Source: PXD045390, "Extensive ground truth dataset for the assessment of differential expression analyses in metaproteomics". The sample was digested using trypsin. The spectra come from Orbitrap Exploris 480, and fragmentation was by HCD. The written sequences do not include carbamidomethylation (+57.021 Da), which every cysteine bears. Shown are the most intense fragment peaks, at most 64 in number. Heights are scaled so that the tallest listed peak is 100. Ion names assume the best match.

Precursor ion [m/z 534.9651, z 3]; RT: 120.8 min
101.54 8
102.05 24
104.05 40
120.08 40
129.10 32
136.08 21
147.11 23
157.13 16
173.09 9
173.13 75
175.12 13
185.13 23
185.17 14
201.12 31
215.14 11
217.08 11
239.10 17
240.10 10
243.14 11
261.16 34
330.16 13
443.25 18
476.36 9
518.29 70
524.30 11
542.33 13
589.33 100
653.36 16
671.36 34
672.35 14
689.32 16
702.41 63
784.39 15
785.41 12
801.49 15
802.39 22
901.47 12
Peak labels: 147.11 y1 +K; 261.16 y2 +N; 518.29 y5 +GSI; 589.33 y6 +A; 702.41 y7 +L; 801.49 y8 +V; 201.12 b2 +TV; 330.16 b3 +E; 443.25 b4 +I; 542.33 b5 +V; 671.36 b6 +E; 802.39 b7 +M; 901.47 b8 +V; 129.10 y1-H2O; 524.30 b5-H2O; 653.36 b6-H2O; 784.39 b7-H2O; 173.13 a2; 157.13 int LA-CO; 185.13 int LA; 215.14 int EI-CO; 243.14 int EI; 102.05 Imm-E; 104.05 Imm-M
Peptide: TVEIVEMVLAGSINK
Estimated probability: 0.99
PTMs: none | Calculated monoisotopic mass: 1601.8698 Da | Matched intensity: 79% | Bond coverage: 11 of 14 | Neutral mass: 1601.873 Da | Order not shown by the fragments: T1-V2, G11-I13